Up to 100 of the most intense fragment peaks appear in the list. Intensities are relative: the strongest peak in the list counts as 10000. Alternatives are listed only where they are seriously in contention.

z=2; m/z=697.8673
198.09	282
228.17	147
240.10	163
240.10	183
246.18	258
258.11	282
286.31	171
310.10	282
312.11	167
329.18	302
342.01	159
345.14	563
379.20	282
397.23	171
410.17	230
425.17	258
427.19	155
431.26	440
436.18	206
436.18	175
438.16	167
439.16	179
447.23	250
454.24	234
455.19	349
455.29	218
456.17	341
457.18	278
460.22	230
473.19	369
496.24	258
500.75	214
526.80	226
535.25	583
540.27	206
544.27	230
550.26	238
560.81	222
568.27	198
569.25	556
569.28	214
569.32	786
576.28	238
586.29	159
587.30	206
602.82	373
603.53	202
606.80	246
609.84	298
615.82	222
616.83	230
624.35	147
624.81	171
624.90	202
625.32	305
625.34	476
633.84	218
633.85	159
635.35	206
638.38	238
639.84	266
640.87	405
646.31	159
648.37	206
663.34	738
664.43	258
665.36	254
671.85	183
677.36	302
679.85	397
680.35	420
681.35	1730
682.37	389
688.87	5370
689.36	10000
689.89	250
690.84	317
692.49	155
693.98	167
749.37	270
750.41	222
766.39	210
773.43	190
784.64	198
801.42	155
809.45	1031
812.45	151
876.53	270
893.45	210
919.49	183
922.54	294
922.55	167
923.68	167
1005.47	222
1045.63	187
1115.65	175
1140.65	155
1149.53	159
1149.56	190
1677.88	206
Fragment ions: 431.26 -> y4, 681.35 -> y6 +SY, 809.45 -> y7 +K, 922.54 -> y8 +I, 569.32 -> y10 2+ +SQ, 633.84 -> y11 2+ +E, 258.11 -> b2 +QE, 345.14 -> b3 +S, 473.19 -> b4 +Q, 586.29 -> b5 +I, 801.42 -> b7 +KS, 1149.56 -> b10 +YGQ, 624.81 -> b11 2+ +V, 663.34 -> y6-H2O, 560.81 -> y10-NH3 2+, 625.32 -> y11-NH3 2+, 240.10 -> b2-H2O, 455.19 -> b4-H2O, 456.17 -> b4-NH3, 568.27 -> b5-H2O, 569.25 -> b5-NH3, 615.82 -> b11-H2O 2+, 688.87 -> p-H2O 2+, 689.36 -> p-NH3 2+, 329.18 -> internal SQI, 379.20 -> internal KSY, 436.18 -> internal SYGQ
Rank 1: QESQIKSYGQVK
Probability: 99%
Modified residues: none | Chemical formula: C60H99N17O21 | Calculated mass: 1393.7201 Da | Intensity explained: 60% | Precursor neutral mass: 1393.720 Da | Stretches of unproven order: G9-Q10

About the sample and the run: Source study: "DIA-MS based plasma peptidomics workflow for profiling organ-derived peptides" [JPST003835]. Organism of origin: Mus musculus. The sample: material: muscle; extract: endogenous peptide extract. Protease: none. Tandem mass spectra were obtained on timsTOF HT.